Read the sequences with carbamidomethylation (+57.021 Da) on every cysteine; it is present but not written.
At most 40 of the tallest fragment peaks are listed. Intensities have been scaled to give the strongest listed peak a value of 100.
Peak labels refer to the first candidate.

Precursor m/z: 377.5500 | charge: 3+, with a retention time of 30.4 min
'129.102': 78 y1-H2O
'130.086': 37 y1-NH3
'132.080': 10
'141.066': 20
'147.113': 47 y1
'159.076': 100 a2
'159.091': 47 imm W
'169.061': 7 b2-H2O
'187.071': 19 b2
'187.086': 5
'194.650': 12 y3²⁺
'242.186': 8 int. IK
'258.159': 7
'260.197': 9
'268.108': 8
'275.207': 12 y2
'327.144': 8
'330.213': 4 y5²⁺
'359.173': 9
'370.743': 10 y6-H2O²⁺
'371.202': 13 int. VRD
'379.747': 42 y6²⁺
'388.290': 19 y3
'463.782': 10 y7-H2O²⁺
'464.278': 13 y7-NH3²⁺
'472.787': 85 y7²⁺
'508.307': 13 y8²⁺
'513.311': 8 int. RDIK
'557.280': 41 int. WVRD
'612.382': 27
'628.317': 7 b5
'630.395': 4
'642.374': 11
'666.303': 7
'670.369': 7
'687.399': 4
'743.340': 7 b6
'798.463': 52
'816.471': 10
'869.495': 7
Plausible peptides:
* DAWVRDIKK, probability 0.99
Error: +3.3 ppm | Intensity explained: 76% | Bonds covered: 8 of 8 | Protein: Pleckstrin (PLEK, P08567) | Protein's organism: Homo sapiens | Precursor neutral mass: 1129.628 Da | Stretches of unproven order: none

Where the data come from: The sample under study is from Homo sapiens. Cleaved with trypsin. How were the ions fragmented? By HCD.